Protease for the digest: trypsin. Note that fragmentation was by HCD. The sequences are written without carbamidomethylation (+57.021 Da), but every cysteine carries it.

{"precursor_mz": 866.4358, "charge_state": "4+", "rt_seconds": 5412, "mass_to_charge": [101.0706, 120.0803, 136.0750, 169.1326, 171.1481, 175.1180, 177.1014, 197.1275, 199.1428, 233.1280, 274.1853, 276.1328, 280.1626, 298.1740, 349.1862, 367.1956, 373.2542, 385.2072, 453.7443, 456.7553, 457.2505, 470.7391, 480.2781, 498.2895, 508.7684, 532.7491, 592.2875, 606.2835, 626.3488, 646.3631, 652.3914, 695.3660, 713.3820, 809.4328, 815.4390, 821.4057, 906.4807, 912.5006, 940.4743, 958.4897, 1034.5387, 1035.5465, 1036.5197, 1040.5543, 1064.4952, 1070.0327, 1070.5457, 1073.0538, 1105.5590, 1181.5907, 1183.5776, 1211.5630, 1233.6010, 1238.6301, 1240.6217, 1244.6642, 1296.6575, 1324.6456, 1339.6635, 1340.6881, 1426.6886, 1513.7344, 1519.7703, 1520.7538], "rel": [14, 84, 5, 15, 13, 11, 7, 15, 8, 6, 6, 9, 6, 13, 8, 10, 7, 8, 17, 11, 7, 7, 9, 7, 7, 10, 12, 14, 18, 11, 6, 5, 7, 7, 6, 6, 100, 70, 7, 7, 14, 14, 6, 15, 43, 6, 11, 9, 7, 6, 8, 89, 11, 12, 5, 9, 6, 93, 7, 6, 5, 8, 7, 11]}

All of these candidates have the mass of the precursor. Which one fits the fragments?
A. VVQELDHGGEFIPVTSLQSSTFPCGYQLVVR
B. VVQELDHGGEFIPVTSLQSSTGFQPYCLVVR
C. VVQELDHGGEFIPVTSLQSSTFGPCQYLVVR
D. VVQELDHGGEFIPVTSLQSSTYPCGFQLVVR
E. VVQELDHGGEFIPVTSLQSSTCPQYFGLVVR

B
The b and y ion matches total 16 for A, 22 for B, 17 for C, 16 for D and 16 for E.

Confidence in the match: 0.99
Ion assignments: 101.0706 is Q immonium; 120.0803 is F immonium; 136.0750 is Y immonium; 169.1326 is internal PV-CO; 171.1481 is a2; 175.1180 is y1; 197.1275 is internal PV; 199.1428 is b2; 274.1853 is y2; 276.1328 is internal FQ; 280.1626 is internal PVT-H2O; 298.1740 is internal PVT; 373.2542 is y3; 385.2072 is internal PVTS; 453.7443 is y7 2+; 498.2895 is internal PVTSL; 532.7491 is b10 2+; 606.2835 is b11 2+; 626.3488 is internal PVTSLQ; 646.3631 is y5; 809.4328 is y6; 821.4057 is b7; 906.4807 is y7; 1034.5387 is y8; 1035.5465 is y8 M+1; 1064.4952 is b10; 1070.0327 is y19 2+; 1181.5907 is y9; 1211.5630 is b11; 1238.6301 is y10; 1296.6575 is a12; 1324.6456 is b12; 1339.6635 is y11; 1426.6886 is y12; 1513.7344 is y13; 1520.7538 is b14